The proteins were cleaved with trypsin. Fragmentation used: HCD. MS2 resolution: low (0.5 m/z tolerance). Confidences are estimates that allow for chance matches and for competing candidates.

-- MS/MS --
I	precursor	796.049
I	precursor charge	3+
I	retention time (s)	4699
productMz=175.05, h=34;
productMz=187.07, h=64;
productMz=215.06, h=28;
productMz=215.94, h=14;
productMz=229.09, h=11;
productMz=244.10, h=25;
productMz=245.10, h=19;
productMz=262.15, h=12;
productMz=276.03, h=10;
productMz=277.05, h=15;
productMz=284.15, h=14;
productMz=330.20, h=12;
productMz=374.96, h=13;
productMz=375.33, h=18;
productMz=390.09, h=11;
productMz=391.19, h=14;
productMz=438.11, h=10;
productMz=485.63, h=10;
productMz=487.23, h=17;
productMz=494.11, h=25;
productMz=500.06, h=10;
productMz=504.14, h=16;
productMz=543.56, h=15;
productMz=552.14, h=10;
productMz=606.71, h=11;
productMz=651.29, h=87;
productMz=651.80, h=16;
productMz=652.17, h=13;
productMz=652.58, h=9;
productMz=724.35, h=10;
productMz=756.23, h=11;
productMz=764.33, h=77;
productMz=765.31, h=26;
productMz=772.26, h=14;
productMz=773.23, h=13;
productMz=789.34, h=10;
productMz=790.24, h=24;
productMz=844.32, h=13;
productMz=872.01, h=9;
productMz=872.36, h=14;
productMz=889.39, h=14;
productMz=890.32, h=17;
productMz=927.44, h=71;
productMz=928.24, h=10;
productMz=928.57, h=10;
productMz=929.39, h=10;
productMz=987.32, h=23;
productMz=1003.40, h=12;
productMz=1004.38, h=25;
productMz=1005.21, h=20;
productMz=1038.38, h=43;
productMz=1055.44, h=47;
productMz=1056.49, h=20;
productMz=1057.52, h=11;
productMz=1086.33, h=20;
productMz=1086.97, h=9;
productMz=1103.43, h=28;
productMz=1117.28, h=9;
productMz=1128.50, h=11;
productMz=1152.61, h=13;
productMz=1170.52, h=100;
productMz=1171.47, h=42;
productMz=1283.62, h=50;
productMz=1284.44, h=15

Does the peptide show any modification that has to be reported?
Yes. Modification entry: carbamidomethylation on C3.

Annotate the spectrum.
y1 +R = 175.05, y2 +S = 262.15, y3 +L = 375.33, y4 +E = 504.14, y5 +F = 651.29, y6 +I = 764.33, y7 +Y = 927.44, y8 +Q = 1055.44, y9 +D = 1170.52, y10 +L = 1283.62, y18++ = 1086.97, b2 +DV = 215.06, b7 = 789.34, b8 +T = 890.32, b9 +N = 1004.38, b10 +V = 1103.43, b10++ = 552.14, y2-H2O = 244.10, y4-NH3 = 487.23, b7-NH3 = 772.26, b8-H2O = 872.36, b9-NH3 = 987.32, a2 = 187.07, y6 M+1 = 765.31, b9 M+1 = 1005.21, y8 M+1 = 1056.49, y9 M+1 = 1171.47, y10 M+1 = 1284.44

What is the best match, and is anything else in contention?
DVC(+57.02)DKGNTNVLDQYIFELSR
ID confidence: 0.99

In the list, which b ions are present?
b2, b7, b8, b9 and b10.

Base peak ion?
The ion y9 gives the peak at m/z 1170.52; it corresponds to the last 9 residues (DQYIFELSR), charge 1+.